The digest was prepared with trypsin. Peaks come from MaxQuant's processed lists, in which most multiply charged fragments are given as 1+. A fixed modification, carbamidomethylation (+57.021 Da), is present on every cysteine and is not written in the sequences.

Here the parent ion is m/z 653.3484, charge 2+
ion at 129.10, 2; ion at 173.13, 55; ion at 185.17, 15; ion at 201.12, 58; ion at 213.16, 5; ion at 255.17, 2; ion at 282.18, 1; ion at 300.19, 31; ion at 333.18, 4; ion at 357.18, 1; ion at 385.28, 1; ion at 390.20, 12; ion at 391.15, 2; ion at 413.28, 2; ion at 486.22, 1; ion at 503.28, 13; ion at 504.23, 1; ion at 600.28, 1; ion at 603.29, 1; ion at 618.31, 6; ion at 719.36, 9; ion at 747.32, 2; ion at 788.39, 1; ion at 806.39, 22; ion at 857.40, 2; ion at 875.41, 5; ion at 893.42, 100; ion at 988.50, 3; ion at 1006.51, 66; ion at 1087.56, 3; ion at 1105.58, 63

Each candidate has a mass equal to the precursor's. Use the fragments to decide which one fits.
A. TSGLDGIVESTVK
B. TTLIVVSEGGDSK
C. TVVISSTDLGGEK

TVVISSTDLGGEK, labeled C.

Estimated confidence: near certain
Annotation: 893.42 y(9), 1006.51 y(10), 1105.58 y(11), 201.12 b(2), 173.13 a(2), 300.19 b(3), 806.39 y(8), 185.17 int. VI-CO, 503.28 y(5), 390.20 y(4), 719.36 y(7), 618.31 y(6), 213.16 int. VI, 875.41 y(9)-H2O, 333.18 y(3), 988.50 y(10)-H2O, 1087.56 y(11)-H2O, 391.15 int. SSTD, 129.10 y(1)-H2O, 413.28 b(4), 788.39 y(8)-H2O, 282.18 b(3)-H2O, 385.28 a(4), 357.18 int. LGGE